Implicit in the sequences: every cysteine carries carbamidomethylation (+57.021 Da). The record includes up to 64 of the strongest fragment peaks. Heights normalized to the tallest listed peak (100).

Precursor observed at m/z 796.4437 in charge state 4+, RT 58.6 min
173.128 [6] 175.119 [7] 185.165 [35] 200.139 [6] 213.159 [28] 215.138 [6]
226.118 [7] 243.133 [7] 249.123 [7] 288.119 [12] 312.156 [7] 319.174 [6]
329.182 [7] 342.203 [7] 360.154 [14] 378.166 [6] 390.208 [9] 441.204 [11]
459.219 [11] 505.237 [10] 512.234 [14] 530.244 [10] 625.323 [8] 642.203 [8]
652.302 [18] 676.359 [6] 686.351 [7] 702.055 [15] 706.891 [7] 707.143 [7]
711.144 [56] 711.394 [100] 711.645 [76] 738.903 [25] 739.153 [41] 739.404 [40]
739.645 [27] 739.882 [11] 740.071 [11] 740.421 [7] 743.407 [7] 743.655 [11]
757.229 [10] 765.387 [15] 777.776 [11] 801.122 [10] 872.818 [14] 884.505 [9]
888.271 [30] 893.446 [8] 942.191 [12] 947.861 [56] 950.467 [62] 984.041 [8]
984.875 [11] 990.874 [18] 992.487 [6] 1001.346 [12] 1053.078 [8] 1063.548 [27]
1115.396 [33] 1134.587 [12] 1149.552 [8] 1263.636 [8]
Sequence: LVEPQSQALLHAQPIISIRVWGVGRDSGR
Probability: 0.90
Species: Homo sapiens | Observed mass: 3181.746 Da
Assignments: 175.119 y1, 319.174 y3, 884.505 y16++, 984.041 y18++, 702.055 y19+++, 801.122 y22+++, 872.818 y24+++, 947.861 y26+++, 711.144 y26++++, 990.874 y27+++, 743.407 y27++++, 213.159 b2, 342.203 b3, 765.387 b7-NH3, 185.165 a2, 711.394 y26++++ isotope, 711.645 y26++++ 2nd isotope, 743.655 y27++++ isotope

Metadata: Sample: Homo sapiens. The proteins underwent trypsin digestion. Note that fragmentation was by HCD.